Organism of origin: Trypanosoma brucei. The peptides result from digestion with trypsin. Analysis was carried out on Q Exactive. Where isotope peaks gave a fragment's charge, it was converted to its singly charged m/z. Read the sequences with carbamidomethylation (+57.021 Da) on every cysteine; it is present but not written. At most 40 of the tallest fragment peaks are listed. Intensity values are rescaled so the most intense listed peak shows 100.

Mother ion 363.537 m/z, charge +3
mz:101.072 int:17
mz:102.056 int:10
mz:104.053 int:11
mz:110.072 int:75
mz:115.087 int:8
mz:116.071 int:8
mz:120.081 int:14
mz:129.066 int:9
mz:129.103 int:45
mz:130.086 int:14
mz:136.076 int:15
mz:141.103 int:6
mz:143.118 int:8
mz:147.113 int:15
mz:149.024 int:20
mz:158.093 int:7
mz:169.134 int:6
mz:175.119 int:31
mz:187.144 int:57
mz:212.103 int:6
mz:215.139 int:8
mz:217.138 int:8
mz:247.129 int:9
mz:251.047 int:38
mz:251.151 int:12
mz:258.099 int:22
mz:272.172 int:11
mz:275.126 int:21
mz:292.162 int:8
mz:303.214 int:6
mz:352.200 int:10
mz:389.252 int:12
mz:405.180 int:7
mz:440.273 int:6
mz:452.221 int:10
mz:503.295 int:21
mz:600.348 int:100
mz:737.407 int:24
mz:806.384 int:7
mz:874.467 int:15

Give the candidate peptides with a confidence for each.
1. TLHHPNITR: firm

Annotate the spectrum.
110.072 [imm H]; 158.093 [y1-17]; 175.119 [y1]; 187.144 [a2]; 212.103 [internal PN]; 215.139 [b2]; 247.129 [internal HH-28]; 251.151 [internal LH]; 275.126 [internal HH]; 292.162 [y5-17^2+]; 352.200 [b3]; 389.252 [y3]; 503.295 [y4]; 600.348 [y5]; 737.407 [y6]; 874.467 [y7]

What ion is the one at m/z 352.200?
Peak at m/z 352.200, assigned b3: the first 3 residues (TLH), charge 1+.